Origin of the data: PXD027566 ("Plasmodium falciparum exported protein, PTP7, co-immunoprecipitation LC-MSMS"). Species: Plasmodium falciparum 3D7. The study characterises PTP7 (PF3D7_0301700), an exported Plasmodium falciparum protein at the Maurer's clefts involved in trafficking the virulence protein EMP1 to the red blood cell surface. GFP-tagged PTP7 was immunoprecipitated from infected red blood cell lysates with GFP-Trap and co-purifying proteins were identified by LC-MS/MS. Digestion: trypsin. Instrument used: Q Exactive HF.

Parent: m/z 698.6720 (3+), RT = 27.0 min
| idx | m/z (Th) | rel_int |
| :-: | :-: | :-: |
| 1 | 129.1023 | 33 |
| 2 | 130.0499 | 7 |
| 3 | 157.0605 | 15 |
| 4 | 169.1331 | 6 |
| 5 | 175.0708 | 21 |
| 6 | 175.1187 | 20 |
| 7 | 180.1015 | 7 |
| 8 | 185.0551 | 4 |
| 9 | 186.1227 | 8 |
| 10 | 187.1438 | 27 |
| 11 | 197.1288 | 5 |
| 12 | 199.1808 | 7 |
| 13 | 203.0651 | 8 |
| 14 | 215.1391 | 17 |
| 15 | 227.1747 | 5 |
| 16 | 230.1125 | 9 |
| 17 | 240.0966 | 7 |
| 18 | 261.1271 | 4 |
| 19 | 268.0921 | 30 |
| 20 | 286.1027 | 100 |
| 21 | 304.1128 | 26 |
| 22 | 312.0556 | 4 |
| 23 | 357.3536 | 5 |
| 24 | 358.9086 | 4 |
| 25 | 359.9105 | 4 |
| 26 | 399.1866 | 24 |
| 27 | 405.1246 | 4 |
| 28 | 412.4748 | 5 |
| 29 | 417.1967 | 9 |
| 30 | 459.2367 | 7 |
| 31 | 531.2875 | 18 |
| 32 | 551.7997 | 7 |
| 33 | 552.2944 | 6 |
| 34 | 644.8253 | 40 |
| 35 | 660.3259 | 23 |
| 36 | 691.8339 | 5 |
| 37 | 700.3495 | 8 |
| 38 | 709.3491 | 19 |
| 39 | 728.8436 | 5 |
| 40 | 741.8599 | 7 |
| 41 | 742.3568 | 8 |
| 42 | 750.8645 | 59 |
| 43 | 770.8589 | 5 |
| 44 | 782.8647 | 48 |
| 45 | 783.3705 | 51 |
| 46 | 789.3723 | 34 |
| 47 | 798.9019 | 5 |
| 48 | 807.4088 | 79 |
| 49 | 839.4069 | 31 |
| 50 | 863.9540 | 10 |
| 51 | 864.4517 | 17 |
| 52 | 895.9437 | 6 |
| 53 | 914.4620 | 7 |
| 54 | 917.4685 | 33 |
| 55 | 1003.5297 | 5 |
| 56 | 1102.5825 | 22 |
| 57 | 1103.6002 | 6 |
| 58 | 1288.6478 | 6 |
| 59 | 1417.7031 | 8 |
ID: DSTLIM(ox)EGEGKKEEINER
Assignment confidence: very strong, 99%
Calculated monoisotopic mass: 2092.9947 Da; Precursor error: -0.2 ppm; Bonds covered: 12 of 17; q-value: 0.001; Precursor neutral mass: 2092.994 Da; Order taken from the database: D1-S2, G8-E9, G10-K11, I15-E17
Peak labels:
| m/z | ion |
|---|---|
| 175.1187 | y1 +R |
| 531.2875 | y4 +INE |
| 660.3259 | y5 +E |
| 789.3723 | y6 +E |
| 917.4685 | y7 +K |
| 459.2367 | y7^2+ |
| 1102.5825 | y9 +GK |
| 551.7997 | y9^2+ |
| 1288.6478 | y11 +GE |
| 644.8253 | y11^2+ |
| 709.3491 | y12^2+ +E |
| 782.8647 | y13^2+ +M(ox) |
| 839.4069 | y14^2+ +I |
| 203.0651 | b2 +DS |
| 304.1128 | b3 +T |
| 417.1967 | b4 +L |
| 700.3495 | y12-18^2+ |
| 750.8645 | y13-64^2+ |
| 807.4088 | y14-64^2+ |
| 185.0551 | b2-18 |
| 286.1027 | b3-18 |
| 399.1866 | b4-18 |
| 742.3568 | b7-64 |
| 175.0708 | a2 |
| 186.1227 | internal GK |
| 187.1438 | internal TL-28 |
| 197.1288 | internal TL-18 |
| 199.1808 | internal LI-28 |
| 215.1391 | internal TL |
| 227.1747 | internal LI |
| 261.1271 | internal IM(ox) |
| 783.3705 | y13^2+ M+1 |